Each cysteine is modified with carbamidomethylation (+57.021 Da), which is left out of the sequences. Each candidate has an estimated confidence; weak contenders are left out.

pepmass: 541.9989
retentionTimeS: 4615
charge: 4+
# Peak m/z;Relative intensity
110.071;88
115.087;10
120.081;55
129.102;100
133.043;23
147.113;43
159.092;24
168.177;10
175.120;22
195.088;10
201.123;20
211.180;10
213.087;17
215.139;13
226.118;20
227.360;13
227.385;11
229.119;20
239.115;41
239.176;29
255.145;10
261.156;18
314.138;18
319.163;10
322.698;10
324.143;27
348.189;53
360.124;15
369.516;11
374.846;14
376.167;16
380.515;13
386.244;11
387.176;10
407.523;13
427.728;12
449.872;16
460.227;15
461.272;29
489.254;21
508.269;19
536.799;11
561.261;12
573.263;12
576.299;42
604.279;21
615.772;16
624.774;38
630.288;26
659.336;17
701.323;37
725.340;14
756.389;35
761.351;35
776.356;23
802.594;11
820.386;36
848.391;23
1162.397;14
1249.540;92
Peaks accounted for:
  147.113 y(1) +K
  261.156 y(2) +N
  348.189 y(3) +S
  461.272 y(4) +I
  576.299 y(5) +D
  820.386 y(7) +PM[Oxidation]
  239.115 b(2) +HT
  376.167 b(3) +H
  489.254 b(4) +I
  604.279 b(5) +D
  624.774 b(11)^2+
  129.102 y(1)-H2O
  659.336 y(6)-CH4SO
  756.389 y(7)-CH4SO
  615.772 b(11)-H2O^2+
  360.124 internal PM[Oxidation]D
  110.071 immonium H
  133.043 immonium C(cam)
Sequence: HTHIDKPDCSGPPM[Oxidation]DISNK, probability 99%
Mods: oxidation on M14 | Molecular formula: C89H141N27O32S2 | Calculated mass: 2163.9677 Da | Protein match: Transmembrane 9 superfamily member 2 (TM9SF2, Q99805) | Location: 242-260 | Measured neutral mass: 2163.966 Da

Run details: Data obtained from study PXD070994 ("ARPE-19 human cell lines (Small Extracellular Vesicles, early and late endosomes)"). In terms of species, the sample is from Homo sapiens. Protein cleavage by trypsin. Measured on Q Exactive HF.